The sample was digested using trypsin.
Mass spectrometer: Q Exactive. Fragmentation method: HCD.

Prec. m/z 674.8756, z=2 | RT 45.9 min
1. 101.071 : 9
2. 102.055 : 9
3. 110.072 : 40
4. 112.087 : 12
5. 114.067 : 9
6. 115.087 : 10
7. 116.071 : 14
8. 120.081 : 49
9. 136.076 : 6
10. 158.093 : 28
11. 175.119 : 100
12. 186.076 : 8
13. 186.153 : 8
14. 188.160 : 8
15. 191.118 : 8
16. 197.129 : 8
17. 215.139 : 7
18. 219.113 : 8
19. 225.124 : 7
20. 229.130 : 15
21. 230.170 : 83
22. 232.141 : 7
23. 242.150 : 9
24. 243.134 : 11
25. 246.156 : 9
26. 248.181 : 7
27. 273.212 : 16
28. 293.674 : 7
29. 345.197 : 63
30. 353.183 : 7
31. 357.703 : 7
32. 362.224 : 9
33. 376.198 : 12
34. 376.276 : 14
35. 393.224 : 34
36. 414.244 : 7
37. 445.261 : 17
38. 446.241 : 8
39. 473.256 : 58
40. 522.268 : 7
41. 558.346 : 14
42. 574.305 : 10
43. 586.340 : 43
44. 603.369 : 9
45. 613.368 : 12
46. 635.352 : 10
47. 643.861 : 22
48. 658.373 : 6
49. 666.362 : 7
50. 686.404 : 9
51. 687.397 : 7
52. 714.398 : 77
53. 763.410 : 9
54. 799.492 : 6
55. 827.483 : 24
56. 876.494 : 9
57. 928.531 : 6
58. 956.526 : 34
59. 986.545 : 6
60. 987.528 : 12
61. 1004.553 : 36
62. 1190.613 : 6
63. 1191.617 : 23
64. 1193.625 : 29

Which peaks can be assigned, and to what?
175.119: y1 | 246.156: y2 | 393.224: y3 | 522.268: y4 | 635.352: y5 | 763.410: y6 | 876.494: y7 | 1004.553: y8 | 345.197: b1 | 473.256: b2 | 586.340: b3 | 714.398: b4 | 827.483: b5 | 956.526: b6 | 158.093: y1-17 | 229.130: y2-17 | 376.198: y3-17 | 986.545: y8-18 | 987.528: y8-17 | 445.261: a2 | 558.346: a3 | 686.404: a4 | 799.492: a5 | 928.531: a6 | 666.362: p-17^2 | 191.118: internal FA-28 | 215.139: internal LE-28 | 219.113: internal FA | 225.124: internal LE-18 | 242.150: internal QL | 243.134: internal LE | 101.071: Q immonium | 102.055: E immonium | 112.087: R-17 immonium | 120.081: F immonium | 230.170: cleaved tag

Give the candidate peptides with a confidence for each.
[TMT6plex]-DQLQLEFAR - 99%

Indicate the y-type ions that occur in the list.
y1, y2, y3, y4, y5, y6, y7 and y8.

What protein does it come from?
Alpha-actinin-3 (Actn3, O88990), residues 521 to 529.